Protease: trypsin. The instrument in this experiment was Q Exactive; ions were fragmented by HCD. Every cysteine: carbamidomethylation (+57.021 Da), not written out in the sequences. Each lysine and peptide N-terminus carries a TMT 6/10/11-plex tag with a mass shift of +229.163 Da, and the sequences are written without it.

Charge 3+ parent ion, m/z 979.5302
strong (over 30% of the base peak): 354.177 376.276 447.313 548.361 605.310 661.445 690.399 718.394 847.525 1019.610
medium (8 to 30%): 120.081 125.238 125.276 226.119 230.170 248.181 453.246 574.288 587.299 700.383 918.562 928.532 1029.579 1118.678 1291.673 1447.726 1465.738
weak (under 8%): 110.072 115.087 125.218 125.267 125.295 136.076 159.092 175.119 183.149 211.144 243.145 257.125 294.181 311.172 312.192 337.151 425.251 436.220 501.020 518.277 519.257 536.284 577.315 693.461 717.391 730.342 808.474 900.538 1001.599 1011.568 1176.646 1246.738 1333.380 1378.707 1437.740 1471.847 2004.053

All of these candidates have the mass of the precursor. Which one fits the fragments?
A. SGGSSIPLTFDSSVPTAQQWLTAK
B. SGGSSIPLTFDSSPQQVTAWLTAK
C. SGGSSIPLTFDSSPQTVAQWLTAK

The answer is SGGSSIPLTFDSSPQQVTAWLTAK, option B. b and y ions matched to peaks: 15 for A, 19 for B and 16 for C.

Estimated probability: 0.99
Fragment annotation: b6 718.394 | y3 548.361 | b5 605.310 | y1 376.276 | y5 847.525 | y4 661.445 | y7 1019.610 | int. PQQ 354.177 | y2 447.313 | a6 690.399 | whole tag 230.170 | int. PQ 226.119 | b13 1465.738 | y6 918.562 | b8 928.532 | b6-18 700.383 | b11 1291.673 | b9 1029.579 | imm. F 120.081 | int. PLTFD 574.288 | y8 1118.678 | b13-18 1447.726 | int. PQQV 453.246 | b5-18 587.299 | int. PLT-18 294.181 | int. PLT 312.192 | a5 577.315 | b4 518.277 | b12 1378.707 | y11 1471.847 | a13 1437.740 | y9 1246.738 | int. IP 211.144 | int. IP-28 183.149 | imm. W 159.092 | a8 900.538 | b9-18 1011.568 | b10 1176.646 | int. QQ 257.125 | y7-18 1001.599